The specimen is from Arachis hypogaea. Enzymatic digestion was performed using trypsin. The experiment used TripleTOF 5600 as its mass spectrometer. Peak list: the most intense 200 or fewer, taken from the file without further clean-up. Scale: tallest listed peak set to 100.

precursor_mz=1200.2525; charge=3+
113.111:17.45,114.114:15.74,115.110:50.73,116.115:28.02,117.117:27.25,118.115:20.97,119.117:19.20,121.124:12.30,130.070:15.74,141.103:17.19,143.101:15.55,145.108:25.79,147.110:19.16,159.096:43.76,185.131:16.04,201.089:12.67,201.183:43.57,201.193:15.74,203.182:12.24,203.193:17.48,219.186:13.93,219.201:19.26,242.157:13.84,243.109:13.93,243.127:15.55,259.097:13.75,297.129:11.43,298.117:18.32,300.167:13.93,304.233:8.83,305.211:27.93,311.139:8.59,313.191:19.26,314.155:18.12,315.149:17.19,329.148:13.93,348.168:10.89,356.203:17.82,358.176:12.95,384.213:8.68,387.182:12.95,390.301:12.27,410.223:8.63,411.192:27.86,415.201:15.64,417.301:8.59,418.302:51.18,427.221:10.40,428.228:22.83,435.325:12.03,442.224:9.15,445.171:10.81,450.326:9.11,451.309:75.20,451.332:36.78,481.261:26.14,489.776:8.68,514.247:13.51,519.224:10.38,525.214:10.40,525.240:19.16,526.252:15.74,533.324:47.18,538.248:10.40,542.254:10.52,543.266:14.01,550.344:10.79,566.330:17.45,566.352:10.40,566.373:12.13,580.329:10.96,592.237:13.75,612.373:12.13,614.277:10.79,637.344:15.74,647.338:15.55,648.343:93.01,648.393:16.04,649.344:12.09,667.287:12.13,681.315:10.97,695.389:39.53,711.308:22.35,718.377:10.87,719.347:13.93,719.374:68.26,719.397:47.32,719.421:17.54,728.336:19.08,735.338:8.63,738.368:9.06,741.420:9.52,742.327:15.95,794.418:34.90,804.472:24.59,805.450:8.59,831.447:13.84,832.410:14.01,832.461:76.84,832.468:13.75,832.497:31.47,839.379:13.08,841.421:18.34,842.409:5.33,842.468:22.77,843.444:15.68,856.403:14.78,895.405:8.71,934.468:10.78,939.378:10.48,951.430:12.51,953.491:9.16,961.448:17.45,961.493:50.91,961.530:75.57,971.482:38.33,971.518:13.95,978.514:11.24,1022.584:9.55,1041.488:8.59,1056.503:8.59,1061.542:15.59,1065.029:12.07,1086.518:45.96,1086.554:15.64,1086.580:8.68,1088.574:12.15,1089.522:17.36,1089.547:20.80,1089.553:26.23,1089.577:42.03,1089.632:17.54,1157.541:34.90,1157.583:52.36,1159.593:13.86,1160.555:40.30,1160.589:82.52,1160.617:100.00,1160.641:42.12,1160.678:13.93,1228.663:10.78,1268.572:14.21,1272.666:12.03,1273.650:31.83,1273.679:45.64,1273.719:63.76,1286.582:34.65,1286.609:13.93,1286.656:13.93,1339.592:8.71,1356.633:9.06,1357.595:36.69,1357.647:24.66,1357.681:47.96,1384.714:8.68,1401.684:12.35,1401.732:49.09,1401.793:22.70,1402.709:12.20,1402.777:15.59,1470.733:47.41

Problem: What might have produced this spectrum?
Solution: (+304.21)-IDDAIEQAIQWLDANQLAEADEFEDK(+304.21) (99%)

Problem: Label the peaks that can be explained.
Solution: reporter ion 113.111, reporter ion 114.114, reporter ion 115.110, reporter ion 116.115, reporter ion 117.117, reporter ion 118.115, reporter ion 119.117, whole tag 305.211, int. EQA-H2O 311.139, int. EQA 329.148, a1+ 390.301, int. WLD 415.201, b1+ 418.302, int. IQW 428.228, y1+ 451.309, b2+ 533.324, y2+ 566.352, b3+ 648.343, b3+ iso1 649.344, y3+ 695.389, b4+ 719.397, b5+ 832.468, y4+ 842.468, y5-H2O+ 953.491, b6+ 961.530, y5+ 971.482, y6+ 1086.518, b7+ 1089.577, y7+ 1157.583, b8+ 1160.617, y8-H2O+ 1268.572, b9+ 1273.679, y8+ 1286.609, y9+ 1357.647, b10-NH3+ 1384.714, b10+ 1401.732, y10+ 1470.733

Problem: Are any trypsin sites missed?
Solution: No site was missed.

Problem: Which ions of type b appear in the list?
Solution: b1, b2, b3, b4, b5, b6, b7, b8, b9 and b10.

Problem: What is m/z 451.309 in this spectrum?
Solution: The ion at m/z 451.309 is y1+, corresponding to the last residue (K), charge 1+.